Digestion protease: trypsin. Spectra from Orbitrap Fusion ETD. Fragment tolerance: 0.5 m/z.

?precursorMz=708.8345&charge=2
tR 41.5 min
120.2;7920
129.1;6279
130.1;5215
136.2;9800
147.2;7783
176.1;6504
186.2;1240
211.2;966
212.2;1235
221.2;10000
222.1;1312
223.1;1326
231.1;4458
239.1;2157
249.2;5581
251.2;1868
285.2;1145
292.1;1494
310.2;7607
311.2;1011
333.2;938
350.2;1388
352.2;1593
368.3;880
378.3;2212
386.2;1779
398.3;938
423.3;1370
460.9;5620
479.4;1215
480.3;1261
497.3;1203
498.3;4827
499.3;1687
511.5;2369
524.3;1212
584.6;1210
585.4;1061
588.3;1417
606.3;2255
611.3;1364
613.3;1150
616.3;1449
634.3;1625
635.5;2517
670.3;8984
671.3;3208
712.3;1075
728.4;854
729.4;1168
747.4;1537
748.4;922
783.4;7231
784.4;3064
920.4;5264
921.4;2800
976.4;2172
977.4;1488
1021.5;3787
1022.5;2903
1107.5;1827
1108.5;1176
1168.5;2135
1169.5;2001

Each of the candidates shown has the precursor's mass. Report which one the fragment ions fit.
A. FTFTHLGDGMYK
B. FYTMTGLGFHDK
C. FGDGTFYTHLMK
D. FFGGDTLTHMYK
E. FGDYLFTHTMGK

The answer is A, FTFTHLGDGMYK. How many b and y ions match? 19 for A, 3 for B, 3 for C, 7 for D and 3 for E.

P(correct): 99%
Fragment annotation:
129.1  y1-H2O+
136.2  Y immonium
147.2  y1+
221.2  a2+
231.1  b2-H2O+
249.2  b2+
292.1  y2-H2O+
310.2  y2+
368.3  a3+
378.3  b3-H2O+
423.3  y3-H2O+
460.9  y8++
497.3  b4+
498.3  y4+
499.3  y4+ isotope
511.5  y9++
606.3  a5+
613.3  y5+
616.3  b5-H2O+
634.3  b5+
635.5  y11++
670.3  y6+
671.3  y6+ isotope
729.4  b6-H2O+
747.4  b6+
748.4  b6+ isotope
783.4  y7+
784.4  y7+ isotope
920.4  y8+
921.4  y8+ isotope
976.4  b9+
977.4  b9+ isotope
1021.5  y9+
1022.5  y9+ isotope
1107.5  b10+
1108.5  b10+ isotope
1168.5  y10+